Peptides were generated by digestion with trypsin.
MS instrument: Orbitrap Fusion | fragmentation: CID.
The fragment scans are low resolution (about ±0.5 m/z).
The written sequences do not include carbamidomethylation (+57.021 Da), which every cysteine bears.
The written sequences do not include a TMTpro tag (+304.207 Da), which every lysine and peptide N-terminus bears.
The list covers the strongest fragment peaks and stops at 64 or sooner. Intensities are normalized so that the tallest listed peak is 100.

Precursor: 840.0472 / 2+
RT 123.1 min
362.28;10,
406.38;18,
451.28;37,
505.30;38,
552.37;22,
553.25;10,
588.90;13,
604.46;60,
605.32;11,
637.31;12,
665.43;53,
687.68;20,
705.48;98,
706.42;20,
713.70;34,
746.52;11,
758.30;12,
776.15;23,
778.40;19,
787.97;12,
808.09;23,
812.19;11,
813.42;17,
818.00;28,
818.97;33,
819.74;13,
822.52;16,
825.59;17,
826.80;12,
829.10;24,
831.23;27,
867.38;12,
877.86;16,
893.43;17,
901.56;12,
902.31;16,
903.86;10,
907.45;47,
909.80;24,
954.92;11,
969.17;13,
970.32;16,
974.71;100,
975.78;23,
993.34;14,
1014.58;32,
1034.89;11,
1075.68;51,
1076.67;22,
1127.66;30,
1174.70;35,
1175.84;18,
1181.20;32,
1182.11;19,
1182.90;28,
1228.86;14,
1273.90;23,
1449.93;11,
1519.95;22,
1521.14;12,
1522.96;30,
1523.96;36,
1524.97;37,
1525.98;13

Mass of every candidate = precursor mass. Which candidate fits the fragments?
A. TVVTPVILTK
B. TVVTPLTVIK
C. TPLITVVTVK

Answer: A

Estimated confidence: secure
Assigned peaks:
y1: 451.28
y2: 552.37
y3: 665.43
y4: 778.40
y6: 974.71
y7: 1075.68
y8: 1174.70
y9: 1273.90
y9^2: 637.31
b1: 406.38
b2: 505.30
b3: 604.46
b4: 705.48
b6: 901.56
b7: 1014.58
b8: 1127.66
b9: 1228.86
precursor-H2O^2: 831.23
y2 iso1: 553.25
b3 iso1: 605.32
b4 iso1: 706.42
y6 iso1: 975.78
y7 iso1: 1076.67
y8 iso1: 1175.84